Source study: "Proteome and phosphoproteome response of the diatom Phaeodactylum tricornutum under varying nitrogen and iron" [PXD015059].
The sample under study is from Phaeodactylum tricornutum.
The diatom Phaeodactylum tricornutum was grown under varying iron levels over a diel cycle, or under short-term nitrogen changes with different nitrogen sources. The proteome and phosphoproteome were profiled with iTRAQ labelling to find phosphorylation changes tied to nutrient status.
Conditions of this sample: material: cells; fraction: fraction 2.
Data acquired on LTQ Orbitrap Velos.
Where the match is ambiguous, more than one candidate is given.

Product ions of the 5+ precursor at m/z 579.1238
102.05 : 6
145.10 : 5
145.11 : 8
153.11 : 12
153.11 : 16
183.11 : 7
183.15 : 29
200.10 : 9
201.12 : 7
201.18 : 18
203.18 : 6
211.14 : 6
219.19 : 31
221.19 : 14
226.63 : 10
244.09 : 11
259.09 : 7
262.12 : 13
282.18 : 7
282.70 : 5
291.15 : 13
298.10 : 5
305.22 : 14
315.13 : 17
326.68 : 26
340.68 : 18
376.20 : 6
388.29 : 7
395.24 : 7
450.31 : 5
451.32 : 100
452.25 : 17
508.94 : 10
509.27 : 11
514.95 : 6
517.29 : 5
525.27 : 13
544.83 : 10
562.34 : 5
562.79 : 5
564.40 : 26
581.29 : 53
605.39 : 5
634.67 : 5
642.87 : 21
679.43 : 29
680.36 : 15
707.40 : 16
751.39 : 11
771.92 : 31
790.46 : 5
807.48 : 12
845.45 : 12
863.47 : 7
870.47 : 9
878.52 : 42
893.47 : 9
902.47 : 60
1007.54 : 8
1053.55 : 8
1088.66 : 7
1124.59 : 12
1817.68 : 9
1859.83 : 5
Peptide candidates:
  [+304.2054]-M[+15.9949]EVATK[+304.2054]EEFNPIAQDIK[+304.2054], confident
Modified residues: an iTRAQ 8-plex tag on the N-terminus, oxidation on M1, an iTRAQ 8-plex tag on K6 and an iTRAQ 8-plex tag on K17 | Elemental formula: C107[13C]21H211N30[15N]3O39S
Peak identities:
102.05 : 6 imm. E
145.10 : 5 unassigned
145.11 : 8 unassigned
153.11 : 12 unassigned
153.11 : 16 unassigned
183.11 : 7 unassigned
183.15 : 29 int. PI-CO
200.10 : 9 int. AQ
201.12 : 7 unassigned
201.18 : 18 unassigned
203.18 : 6 unassigned
211.14 : 6 int. PI
219.19 : 31 unassigned
221.19 : 14 unassigned
226.63 : 10 unassigned
244.09 : 11 int. QD
259.09 : 7 int. EE
262.12 : 13 int. FN
282.18 : 7 int. PIA
282.70 : 5 y2(2+)
291.15 : 13 unassigned
298.10 : 5 unassigned
305.22 : 14 intact tag
315.13 : 17 int. AQD
326.68 : 26 unassigned
340.68 : 18 unassigned
376.20 : 6 unassigned
388.29 : 7 unassigned
395.24 : 7 y4-H2O(2+)
450.31 : 5 unassigned
451.32 : 100 y1
452.25 : 17 b1
508.94 : 10 unassigned
509.27 : 11 unassigned
514.95 : 6 unassigned
517.29 : 5 b2-CH4SO
525.27 : 13 int. PIAQD
544.83 : 10 y7(2+)
562.34 : 5 int. K[+304.2054]E
562.79 : 5 unassigned
564.40 : 26 y2
581.29 : 53 b2
605.39 : 5 int. ATK[+304.2054]
634.67 : 5 unassigned
642.87 : 21 b6(2+)
679.43 : 29 y3
680.36 : 15 b3
707.40 : 16 b7(2+)
751.39 : 11 b4
771.92 : 31 b8(2+)
790.46 : 5 y4-NH3
807.48 : 12 y4
845.45 : 12 b9(2+)
863.47 : 7 unassigned
870.47 : 9 unassigned
878.52 : 42 y5
893.47 : 9 b10-H2O(2+)
902.47 : 60 b10(2+)
1007.54 : 8 b12(2+)
1053.55 : 8 unassigned
1088.66 : 7 y7
1124.59 : 12 unassigned
1817.68 : 9 unassigned
1859.83 : 5 unassigned